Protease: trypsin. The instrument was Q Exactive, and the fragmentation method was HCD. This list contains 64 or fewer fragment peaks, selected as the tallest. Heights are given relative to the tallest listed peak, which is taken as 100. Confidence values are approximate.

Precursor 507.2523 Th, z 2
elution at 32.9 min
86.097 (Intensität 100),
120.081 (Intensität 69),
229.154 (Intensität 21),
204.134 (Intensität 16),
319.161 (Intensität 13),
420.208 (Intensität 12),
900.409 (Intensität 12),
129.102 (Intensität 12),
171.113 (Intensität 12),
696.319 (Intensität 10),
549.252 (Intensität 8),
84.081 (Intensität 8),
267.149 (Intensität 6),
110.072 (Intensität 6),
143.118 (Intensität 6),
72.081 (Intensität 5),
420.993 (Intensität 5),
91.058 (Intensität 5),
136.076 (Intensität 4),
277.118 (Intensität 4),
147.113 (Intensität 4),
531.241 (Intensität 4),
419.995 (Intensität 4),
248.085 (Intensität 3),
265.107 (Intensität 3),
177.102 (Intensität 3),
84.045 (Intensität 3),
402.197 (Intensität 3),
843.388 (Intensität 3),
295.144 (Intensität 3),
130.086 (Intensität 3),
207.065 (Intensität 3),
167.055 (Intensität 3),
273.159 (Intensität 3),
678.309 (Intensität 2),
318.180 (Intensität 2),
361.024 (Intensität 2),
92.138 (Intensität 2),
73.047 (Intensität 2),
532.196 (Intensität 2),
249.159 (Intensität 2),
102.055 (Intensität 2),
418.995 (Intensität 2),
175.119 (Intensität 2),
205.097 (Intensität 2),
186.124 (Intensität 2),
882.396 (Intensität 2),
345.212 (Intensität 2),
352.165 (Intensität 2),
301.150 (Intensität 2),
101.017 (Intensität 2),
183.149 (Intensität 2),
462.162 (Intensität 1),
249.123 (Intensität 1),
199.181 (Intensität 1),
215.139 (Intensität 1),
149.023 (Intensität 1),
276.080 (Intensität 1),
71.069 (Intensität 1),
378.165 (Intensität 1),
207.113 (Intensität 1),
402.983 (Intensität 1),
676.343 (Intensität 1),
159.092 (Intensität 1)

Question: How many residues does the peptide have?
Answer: 9 residues in total.

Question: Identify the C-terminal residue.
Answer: Residue: lysine (K).

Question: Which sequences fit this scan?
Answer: IGFFETN[+0.9840]GK
Confidence in the match: confident
Could also be: n/a

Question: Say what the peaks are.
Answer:
86.097	Imm-L/I
120.081	Imm-F
204.134	y2
319.161	y3
420.208	y4
900.409	y8
129.102	y1-H2O
171.113	b2
696.319	y6
549.252	y5
84.081	Imm-K-NH3
267.149	internal-FF-CO
143.118	a2
277.118	internal-FE
147.113	y1
531.241	y5-H2O
177.102	internal-GF-CO
84.045	Imm-E-H2O
402.197	y4-H2O
843.388	y7
295.144	internal-FF
130.086	y1-NH3
678.309	y6-H2O
318.180	b3
102.055	Imm-E
205.097	internal-GF
186.124	y2-H2O
882.396	y8-H2O
352.165	internal-GFF
301.150	y3-H2O
249.123	internal-FE-CO
378.165	internal-FET

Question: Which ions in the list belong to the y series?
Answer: y1, y2, y3, y4, y5, y6, y7 and y8.

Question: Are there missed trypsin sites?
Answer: Zero.

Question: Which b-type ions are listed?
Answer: b2 and b3.